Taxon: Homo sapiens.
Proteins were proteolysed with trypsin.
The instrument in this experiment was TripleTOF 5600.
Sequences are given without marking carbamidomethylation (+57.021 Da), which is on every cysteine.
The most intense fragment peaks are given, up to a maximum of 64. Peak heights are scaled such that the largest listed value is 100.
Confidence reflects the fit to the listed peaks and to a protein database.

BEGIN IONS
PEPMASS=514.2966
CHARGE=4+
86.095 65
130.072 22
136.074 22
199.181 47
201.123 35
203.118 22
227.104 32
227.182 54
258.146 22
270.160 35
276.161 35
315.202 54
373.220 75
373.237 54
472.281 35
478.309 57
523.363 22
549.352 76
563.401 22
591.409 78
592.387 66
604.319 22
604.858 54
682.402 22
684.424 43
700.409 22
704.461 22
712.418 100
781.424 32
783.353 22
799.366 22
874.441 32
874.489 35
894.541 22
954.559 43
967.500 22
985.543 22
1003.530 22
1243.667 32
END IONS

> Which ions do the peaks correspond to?
276.161 (y2 +EK) | 373.220 (y3 +P) | 472.281 (y4 +V) | 700.409 (y6 +DL) | 874.441 (y8 +SS) | 1003.530 (y9 +E) | 227.182 (b2 +IL) | 478.309 (b5 +PPG) | 591.409 (b6 +L) | 704.461 (b7 +L) | 258.146 (y2-H2O) | 130.072 (y2-NH3++) | 682.402 (y6-H2O) | 985.543 (y9-H2O) | 199.181 (a2) | 563.401 (a6) | 227.104 (PE internal) | 549.352 (PPGLLA internal) | 86.095 (imm L/I) | 136.074 (imm Y)

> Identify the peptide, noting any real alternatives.
ILPPGLLAYLESSDLVPEK (confident, 99%)

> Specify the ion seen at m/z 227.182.
mz=227.182; ion=b2; description=the first 2 residues (IL), charge 1+